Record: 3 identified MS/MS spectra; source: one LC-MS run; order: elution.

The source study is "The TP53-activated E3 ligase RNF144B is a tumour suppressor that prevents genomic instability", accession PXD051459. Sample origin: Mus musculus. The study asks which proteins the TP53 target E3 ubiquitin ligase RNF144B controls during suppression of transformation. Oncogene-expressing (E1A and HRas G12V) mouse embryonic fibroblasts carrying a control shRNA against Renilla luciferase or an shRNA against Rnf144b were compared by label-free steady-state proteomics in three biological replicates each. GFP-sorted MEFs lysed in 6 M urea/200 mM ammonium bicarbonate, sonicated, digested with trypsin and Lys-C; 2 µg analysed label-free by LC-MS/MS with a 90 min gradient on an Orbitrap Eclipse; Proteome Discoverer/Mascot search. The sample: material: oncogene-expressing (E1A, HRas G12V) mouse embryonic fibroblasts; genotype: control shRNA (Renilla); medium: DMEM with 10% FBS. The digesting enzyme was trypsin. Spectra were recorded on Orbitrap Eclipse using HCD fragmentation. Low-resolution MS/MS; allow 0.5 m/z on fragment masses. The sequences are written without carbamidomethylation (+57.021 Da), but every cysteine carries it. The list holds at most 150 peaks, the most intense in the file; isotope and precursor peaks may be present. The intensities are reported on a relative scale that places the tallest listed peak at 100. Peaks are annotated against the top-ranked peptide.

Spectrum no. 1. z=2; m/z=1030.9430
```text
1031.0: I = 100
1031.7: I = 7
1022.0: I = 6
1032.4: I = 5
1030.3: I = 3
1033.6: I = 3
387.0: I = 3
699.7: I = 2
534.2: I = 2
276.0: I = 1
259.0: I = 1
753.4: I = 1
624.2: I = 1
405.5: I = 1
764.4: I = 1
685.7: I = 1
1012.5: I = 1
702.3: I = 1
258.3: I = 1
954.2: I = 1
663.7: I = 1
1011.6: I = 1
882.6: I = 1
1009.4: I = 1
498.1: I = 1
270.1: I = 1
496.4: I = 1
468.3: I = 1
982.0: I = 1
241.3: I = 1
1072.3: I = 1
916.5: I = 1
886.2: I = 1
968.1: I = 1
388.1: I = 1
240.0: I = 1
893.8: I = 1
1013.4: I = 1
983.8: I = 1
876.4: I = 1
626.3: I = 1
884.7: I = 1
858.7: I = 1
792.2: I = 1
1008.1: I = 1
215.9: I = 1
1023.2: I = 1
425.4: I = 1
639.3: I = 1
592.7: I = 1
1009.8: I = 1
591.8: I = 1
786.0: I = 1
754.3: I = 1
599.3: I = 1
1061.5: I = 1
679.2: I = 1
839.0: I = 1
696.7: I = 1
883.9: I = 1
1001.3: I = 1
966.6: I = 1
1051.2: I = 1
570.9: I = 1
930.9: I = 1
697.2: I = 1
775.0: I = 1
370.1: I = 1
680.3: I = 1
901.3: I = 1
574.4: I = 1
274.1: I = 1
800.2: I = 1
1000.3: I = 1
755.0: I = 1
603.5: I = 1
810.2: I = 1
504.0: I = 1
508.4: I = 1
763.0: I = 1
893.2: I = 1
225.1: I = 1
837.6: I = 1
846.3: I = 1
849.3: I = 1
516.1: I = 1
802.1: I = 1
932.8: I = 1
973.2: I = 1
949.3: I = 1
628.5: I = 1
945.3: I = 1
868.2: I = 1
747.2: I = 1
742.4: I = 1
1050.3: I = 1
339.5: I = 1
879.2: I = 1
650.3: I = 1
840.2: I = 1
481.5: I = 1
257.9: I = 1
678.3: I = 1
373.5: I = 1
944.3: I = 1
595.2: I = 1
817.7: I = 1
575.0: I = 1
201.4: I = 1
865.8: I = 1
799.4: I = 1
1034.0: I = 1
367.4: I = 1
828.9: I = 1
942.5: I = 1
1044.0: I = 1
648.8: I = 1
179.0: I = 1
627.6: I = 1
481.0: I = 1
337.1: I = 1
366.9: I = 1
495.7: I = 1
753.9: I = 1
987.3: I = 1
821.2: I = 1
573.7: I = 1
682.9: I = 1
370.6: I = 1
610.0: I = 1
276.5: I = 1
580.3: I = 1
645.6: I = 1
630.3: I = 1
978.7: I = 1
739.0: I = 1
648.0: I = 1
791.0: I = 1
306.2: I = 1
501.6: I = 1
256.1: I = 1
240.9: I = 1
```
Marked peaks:
* 276.0 = y2
* 405.5 = y3
* 534.2 = y4
* 792.2 = y6
* 367.4 = b3
* 496.4 = b4
* 624.2 = b5
* 753.4 = b6
* 882.6 = b7
* 1011.6 = b8
* 258.3 = y2-H2O
* 468.3 = a4
* 1022.0 = parent-H2O++
Interpretation: RLPEQEEEEEEEEEEK
Confidence in the match: confident
Chemical formula: C83H129N21O40 | Calculated monoisotopic mass: 2059.8706 Da | Taxon: Mus musculus

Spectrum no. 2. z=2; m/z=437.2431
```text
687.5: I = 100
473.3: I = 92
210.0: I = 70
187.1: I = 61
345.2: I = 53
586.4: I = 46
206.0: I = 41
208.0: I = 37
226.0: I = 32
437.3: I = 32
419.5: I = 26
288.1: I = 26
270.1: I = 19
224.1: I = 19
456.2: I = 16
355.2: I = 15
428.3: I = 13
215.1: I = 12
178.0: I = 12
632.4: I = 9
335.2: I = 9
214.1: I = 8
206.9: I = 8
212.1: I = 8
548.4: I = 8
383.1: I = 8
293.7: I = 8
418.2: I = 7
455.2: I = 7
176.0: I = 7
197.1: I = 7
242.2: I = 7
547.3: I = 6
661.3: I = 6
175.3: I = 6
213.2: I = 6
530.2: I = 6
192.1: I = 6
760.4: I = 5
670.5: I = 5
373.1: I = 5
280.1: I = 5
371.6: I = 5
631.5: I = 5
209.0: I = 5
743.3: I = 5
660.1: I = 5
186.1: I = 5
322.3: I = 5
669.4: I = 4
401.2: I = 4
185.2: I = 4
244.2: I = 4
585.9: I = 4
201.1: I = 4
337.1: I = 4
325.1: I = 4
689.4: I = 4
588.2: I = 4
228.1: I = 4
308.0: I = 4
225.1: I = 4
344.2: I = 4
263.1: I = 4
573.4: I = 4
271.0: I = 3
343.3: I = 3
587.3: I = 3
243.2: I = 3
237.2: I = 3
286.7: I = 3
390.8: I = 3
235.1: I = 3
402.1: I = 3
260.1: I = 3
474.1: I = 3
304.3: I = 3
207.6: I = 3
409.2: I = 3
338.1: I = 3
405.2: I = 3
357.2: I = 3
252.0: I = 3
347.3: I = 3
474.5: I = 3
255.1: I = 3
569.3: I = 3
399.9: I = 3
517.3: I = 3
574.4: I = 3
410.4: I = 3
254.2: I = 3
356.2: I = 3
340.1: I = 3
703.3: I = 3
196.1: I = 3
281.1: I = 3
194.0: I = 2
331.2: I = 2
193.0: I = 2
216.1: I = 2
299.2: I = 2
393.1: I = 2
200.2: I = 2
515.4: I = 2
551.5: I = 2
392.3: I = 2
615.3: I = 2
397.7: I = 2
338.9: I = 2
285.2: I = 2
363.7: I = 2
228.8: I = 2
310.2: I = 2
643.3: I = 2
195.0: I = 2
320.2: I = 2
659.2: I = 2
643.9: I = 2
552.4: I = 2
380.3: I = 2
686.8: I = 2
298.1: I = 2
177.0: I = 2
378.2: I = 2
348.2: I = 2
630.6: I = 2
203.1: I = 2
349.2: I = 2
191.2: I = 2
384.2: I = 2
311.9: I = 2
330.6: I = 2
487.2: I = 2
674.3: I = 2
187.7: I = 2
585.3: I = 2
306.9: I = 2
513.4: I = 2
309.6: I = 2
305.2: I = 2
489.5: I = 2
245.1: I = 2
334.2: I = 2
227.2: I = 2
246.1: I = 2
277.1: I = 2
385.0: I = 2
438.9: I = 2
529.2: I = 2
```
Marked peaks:
* 345.2 = y3
* 473.3 = y4
* 586.4 = y5
* 687.5 = y6
* 187.1 = b2
* 288.1 = b3
* 401.2 = b4
* 456.2 = y4-NH3
* 335.2 = y6-H2O++
* 270.1 = b3-H2O or y2-H2O
* 428.3 = parent-H2O++
* 587.3 = y5 isotope
Interpretation: GETLQGLR
Confidence in the match: confident
Chemical formula: C36H64N12O13 | Calculated monoisotopic mass: 872.4716 Da | Taxon: Mus musculus

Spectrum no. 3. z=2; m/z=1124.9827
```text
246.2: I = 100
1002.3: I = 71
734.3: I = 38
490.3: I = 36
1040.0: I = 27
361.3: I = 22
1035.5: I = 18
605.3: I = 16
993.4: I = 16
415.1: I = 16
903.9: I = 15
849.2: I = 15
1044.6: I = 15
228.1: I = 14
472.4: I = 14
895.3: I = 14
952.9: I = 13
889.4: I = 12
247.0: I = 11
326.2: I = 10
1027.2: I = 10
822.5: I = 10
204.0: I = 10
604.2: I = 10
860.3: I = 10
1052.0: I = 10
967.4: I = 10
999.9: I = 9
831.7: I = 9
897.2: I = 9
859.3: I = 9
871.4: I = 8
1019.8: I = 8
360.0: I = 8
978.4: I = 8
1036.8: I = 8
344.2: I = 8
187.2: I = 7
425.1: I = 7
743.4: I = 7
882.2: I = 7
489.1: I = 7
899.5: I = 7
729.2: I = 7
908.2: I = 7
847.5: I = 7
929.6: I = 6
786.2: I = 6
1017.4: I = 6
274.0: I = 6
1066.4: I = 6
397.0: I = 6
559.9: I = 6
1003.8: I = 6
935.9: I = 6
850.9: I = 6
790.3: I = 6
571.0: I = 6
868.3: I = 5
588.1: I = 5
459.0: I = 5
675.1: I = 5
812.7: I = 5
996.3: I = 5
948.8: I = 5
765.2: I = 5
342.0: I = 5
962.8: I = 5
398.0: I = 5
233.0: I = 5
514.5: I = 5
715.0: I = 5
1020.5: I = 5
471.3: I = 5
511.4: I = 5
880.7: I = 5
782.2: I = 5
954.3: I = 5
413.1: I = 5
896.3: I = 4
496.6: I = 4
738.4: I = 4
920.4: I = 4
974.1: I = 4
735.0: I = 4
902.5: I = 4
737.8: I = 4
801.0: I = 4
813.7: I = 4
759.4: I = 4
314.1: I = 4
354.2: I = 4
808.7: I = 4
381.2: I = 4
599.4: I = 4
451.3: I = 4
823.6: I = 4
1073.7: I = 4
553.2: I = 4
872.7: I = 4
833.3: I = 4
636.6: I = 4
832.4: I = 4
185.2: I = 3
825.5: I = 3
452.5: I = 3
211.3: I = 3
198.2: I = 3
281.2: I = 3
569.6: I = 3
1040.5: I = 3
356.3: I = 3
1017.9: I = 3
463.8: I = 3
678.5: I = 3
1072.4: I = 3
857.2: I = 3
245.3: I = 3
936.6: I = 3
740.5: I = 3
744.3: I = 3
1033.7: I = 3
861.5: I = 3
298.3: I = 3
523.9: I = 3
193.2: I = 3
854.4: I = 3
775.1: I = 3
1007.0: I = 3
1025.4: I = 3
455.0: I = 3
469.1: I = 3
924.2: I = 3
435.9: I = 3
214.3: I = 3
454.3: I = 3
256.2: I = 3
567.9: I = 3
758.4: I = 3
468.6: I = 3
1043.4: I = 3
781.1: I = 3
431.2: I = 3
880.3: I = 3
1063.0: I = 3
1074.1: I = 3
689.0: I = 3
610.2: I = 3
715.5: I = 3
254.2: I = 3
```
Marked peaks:
* 246.2 = y2
* 361.3 = y3
* 490.3 = y4
* 605.3 = y5
* 734.3 = y6
* 849.2 = y7
* 978.4 = y8
* 1035.5 = y9
* 903.9 = y16++
* 1040.0 = y20++
* 228.1 = b3
* 743.4 = b10
* 899.5 = b11
* 1052.0 = b21++
* 344.2 = y3-NH3
* 1017.4 = y9-H2O
* 1002.3 = b20++ or y19-H2O++
* 744.3 = b10 isotope
Interpretation: VAGGGTAGGDRWEGEDEDEDVK
Confidence in the match: confident
Chemical formula: C91H137N27O40 | Calculated monoisotopic mass: 2247.9516 Da